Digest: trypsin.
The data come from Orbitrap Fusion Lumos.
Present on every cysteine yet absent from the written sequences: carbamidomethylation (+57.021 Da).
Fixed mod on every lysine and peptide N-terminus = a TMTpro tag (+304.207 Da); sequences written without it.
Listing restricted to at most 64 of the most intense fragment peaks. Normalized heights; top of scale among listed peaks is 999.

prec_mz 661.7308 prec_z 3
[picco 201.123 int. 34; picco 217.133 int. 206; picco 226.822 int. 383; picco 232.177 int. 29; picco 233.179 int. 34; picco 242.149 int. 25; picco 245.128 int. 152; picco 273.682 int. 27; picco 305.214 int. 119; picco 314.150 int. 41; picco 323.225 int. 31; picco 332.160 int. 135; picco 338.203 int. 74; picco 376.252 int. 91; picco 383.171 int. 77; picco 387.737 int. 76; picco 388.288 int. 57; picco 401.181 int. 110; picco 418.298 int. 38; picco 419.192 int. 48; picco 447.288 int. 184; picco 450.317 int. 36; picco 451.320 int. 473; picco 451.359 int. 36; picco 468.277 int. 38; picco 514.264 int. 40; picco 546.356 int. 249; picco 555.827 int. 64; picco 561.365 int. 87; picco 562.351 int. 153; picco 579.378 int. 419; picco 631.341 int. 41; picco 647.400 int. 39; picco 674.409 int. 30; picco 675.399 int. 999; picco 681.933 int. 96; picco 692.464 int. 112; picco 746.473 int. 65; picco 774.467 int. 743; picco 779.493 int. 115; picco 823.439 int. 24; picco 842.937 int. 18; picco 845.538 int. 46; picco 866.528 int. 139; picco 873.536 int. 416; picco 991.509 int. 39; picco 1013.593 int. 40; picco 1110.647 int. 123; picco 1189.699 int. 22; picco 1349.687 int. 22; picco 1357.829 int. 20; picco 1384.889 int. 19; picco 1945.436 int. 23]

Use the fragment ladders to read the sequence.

The precursor, m/z 661.7308 with charge state 3+, has neutral mass 1982.171 Da.

y series, C-terminal residue first, counted from water plus a proton (19.018):
y1 451.320: +432.302 = K(+304.21)
y2 579.378: +128.058 = Q
y3 692.464: +113.086 = L/I
y4 779.493: +87.029 = S
y5 866.528: +87.035 = S
y6 1013.593: +147.065 = F
y7 1110.647: +97.054 = P
From the final y ion to the full peptide (MH+): 872.53 = a gap, left open

b ladder, read from the N-terminal end, beginning with a proton (1.007):
b1 376.252: +375.245 = A with the terminal +304.21
b2 447.288: +71.036 = A
b3 546.356: +99.068 = V
b4 675.399: +129.043 = E
b5 774.467: +99.068 = V
b6 873.536: +99.069 = V

The peptide that matches is AAVEVVPFSSLQK, with a calculated mass of 1982.170 Da. Note that the steps do not separate L from I.

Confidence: confident
Assignments: 675.399 is b4; 774.467 is b5; 451.320 is y1; 579.378 is y2; 873.536 is b6; 546.356 is b3; 217.133 is PF-28 internal; 447.288 is b2; 562.351 is y2-17; 245.128 is PF internal; 866.528 is y5; 332.160 is PFS internal; 1110.647 is y7; 305.214 is intact tag; 779.493 is y4; 692.464 is y3; 376.252 is b1; 561.365 is y2-18; 746.473 is a5; 555.827 is y7(2+); 419.192 is PFSS internal; 845.538 is a6; 314.150 is PFS-18 internal; 1013.593 is y6; 647.400 is a4; 201.123 is SL internal; 242.149 is LQ internal